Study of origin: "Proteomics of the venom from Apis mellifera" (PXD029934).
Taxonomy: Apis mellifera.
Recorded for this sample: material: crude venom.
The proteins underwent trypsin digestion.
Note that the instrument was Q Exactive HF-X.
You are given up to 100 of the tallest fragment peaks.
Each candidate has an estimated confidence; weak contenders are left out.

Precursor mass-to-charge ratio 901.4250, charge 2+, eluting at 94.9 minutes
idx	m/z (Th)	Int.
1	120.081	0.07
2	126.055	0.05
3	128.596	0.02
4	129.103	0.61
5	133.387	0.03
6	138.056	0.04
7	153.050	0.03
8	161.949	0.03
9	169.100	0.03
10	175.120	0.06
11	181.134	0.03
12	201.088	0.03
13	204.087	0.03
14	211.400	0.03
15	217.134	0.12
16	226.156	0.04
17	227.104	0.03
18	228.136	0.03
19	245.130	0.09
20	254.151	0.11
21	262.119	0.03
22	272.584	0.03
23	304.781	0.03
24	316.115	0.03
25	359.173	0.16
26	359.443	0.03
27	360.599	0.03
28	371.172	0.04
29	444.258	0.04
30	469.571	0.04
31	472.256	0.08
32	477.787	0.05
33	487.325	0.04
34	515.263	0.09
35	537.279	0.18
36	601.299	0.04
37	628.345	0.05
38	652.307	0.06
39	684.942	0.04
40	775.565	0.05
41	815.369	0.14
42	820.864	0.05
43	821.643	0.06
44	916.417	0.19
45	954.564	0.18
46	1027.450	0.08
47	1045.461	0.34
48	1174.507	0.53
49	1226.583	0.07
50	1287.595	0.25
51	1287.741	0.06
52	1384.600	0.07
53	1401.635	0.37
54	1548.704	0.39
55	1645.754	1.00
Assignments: 120.081 F immonium, 129.103 a(1)+, 175.120 y(1)+, 217.134 int. PF-CO, 226.156 a(2)+, 228.136 int. NL, 245.130 int. PF, 254.151 b(2)+, 262.119 int. FN, 359.173 int. PFN, 472.256 int. PFNL, 515.263 b(4)+, 537.279 y(4)+, 601.299 int. PFNLE, 628.345 b(5)+, 652.307 y(5)+, 815.369 y(6)+, 916.417 y(7)+, 1027.450 y(8)-H2O+, 1045.461 y(8)+, 1174.507 y(9)+, 1287.595 y(10)+, 1384.600 y(11)-NH3+, 1401.635 y(11)+, 1548.704 y(12)+, 1645.754 y(13)+
Rank 1: (+57.02)-VPFNLEETYDQSFR - 0.85
PTMs: carbamidomethylation on the N-terminus | Precursor error: +2.0 ppm | Share of listed intensity explained: 81% | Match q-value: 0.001 | Measured neutral mass: 1800.835 Da